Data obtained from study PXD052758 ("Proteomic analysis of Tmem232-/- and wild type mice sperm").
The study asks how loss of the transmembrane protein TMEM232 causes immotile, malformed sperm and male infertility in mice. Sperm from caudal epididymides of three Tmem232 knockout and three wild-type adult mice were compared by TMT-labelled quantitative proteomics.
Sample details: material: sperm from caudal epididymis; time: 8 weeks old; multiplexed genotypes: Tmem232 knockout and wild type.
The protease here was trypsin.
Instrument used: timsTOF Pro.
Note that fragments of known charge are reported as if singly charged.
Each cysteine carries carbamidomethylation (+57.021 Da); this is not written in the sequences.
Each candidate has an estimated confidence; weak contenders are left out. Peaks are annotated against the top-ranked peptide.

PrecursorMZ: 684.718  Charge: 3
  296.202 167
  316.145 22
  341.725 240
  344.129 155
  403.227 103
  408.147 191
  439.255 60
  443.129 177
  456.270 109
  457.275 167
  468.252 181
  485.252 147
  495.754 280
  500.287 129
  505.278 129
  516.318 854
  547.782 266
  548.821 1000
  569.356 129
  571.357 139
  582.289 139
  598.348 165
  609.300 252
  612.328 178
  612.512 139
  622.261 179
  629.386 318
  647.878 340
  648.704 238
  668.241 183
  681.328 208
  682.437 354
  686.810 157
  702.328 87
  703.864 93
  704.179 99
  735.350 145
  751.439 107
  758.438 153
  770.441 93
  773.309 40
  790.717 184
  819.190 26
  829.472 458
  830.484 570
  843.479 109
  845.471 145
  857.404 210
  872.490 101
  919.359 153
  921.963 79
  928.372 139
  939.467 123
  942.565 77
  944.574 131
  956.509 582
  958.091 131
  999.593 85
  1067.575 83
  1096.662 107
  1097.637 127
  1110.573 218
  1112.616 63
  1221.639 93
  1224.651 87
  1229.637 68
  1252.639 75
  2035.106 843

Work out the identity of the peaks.
* 341.725 = b5++
* 403.227 = y3
* 456.270 = b3
* 500.287 = y9++
* 516.318 = y4
* 548.821 = y10++
* 569.356 = b4
* 612.328 = b10++
* 629.386 = y5
* 682.437 = b5
* 703.864 = b12-NH3++
* 758.438 = y6
* 829.472 = y7
* 942.565 = y8
* 956.509 = b7
* 999.593 = y9
* 1110.573 = b9

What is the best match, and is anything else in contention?
RWLLLCNPGLAEIIVER (confident)